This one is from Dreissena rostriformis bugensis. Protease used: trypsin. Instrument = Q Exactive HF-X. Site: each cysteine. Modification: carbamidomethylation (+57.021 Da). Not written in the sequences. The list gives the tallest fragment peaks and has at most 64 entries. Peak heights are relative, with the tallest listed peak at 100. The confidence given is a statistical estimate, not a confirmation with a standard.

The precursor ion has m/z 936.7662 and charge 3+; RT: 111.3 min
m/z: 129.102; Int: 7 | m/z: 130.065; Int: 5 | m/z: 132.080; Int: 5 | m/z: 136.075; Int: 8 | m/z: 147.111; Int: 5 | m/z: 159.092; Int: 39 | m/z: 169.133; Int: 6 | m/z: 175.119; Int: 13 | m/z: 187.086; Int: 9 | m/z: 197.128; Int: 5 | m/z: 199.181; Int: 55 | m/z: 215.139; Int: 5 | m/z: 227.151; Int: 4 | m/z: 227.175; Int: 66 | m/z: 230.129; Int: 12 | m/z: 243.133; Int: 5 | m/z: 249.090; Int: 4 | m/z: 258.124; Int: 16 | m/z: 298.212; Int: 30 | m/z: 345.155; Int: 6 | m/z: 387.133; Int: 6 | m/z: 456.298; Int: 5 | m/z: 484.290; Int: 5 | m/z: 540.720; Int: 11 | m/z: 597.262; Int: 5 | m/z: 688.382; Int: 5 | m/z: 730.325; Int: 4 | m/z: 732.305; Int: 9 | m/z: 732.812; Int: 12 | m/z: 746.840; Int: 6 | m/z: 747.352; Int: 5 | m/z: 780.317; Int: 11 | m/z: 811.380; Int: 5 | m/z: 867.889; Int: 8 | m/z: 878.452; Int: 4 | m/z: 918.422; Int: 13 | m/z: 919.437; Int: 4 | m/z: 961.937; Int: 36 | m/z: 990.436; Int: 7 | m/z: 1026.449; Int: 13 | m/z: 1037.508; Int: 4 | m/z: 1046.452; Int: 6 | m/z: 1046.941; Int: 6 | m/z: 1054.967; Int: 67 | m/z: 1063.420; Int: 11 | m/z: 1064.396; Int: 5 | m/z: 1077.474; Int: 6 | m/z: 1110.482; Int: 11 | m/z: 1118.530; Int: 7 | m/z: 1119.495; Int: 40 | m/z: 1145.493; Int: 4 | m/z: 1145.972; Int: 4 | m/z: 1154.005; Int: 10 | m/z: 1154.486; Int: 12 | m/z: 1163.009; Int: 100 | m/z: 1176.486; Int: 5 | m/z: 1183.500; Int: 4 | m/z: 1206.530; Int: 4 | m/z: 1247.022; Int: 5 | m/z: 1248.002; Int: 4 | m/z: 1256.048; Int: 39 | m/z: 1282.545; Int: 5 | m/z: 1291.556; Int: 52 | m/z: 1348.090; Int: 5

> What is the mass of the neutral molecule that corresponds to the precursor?
2807.277 Da, calculated as (m/z − 1.00728) × 3.

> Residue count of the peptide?
23 residues.

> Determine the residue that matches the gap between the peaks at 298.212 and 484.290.
A difference of 186.078 is observed; it matches tryptophan (W), residue mass 186.079.

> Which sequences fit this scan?
1. ILAWSEGESTNQWLIGQDECCRR 0.99

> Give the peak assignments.
- y19²⁺, 1163.009
- y17²⁺, 1054.967
- b2, 227.175
- a2, 199.181
- y21²⁺, 1291.556
- y18²⁺, 1119.495
- y20²⁺, 1256.048
- imm(W), 159.092
- y15²⁺, 961.937
- b3, 298.212
- AW internal, 258.124
- y14²⁺, 918.422
- y16²⁺, 1026.449
- y1, 175.119
- y19-NH3²⁺, 1154.486
- AW-CO internal, 230.129
- y8²⁺, 540.720
- y5, 780.317
- y8-NH3, 1063.420
- y18-H2O²⁺, 1110.482
- y19-H2O²⁺, 1154.005
- y13²⁺, 867.889
- y11²⁺, 746.840
- y17-NH3²⁺, 1046.452
- AWS internal, 345.155
- y20-H2O²⁺, 1247.022
- b4, 484.290
- y9-NH3, 1176.486
- a4, 456.298
- y21-H2O²⁺, 1282.545
- y9²⁺, 597.262
- y22²⁺, 1348.090

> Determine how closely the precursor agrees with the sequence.
From the calculated m/z, 936.7658, an error of +0.4 ppm follows.

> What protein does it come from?
N-acetyl-D-glucosamine kinase (DPMN_166850, A0A9D4F3B6, Dreissena polymorpha), residues 28 to 50.

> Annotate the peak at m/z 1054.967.
That's y17²⁺ at m/z 1054.967, in other words the last 17 residues (GESTNQWLIGQDECCRR), charge 2+.

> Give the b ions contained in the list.
b2, b3 and b4.